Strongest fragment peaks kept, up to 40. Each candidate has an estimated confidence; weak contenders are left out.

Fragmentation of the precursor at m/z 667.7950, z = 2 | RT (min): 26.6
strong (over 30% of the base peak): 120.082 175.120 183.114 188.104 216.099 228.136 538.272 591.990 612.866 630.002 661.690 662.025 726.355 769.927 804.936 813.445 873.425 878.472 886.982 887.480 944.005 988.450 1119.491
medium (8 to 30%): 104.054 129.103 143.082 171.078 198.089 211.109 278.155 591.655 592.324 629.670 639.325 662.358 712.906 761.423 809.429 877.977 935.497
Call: NTMDFSTPYMK (firm)
Calculated mass: 1333.5683 Da | Precursor error: +5.4 ppm | Bonds covered: 7 of 10 | From protein: Basic amino acid ABC transporter substrate-binding protein (C3Y92_06705, A0A4P6HIG6) | Measured neutral mass: 1333.575 Da
Fragment matches: 538.27 [y4], 988.45 [y8], 188.10 [a2], 1119.49 [y9], 216.10 [b2], 120.08 [immonium F], 873.43 [y7], 726.36 [y6], 104.05 [immonium M], 278.16 [y2], 639.33 [y5], 129.10 [y1-18], 198.09 [b2-18]

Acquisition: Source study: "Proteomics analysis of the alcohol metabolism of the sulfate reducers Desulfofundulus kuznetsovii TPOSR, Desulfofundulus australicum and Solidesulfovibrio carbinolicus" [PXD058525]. Conditions of this sample: material: cells; genotype: wild type; treatment: electron donor: ethanol; dose: 20 mM; medium: sulfate basal medium with cobalt and vitamin B12; time: mid-exponential phase. The enzyme used for digestion was trypsin. How were the spectra acquired? On Orbitrap Exploris 480, using HCD.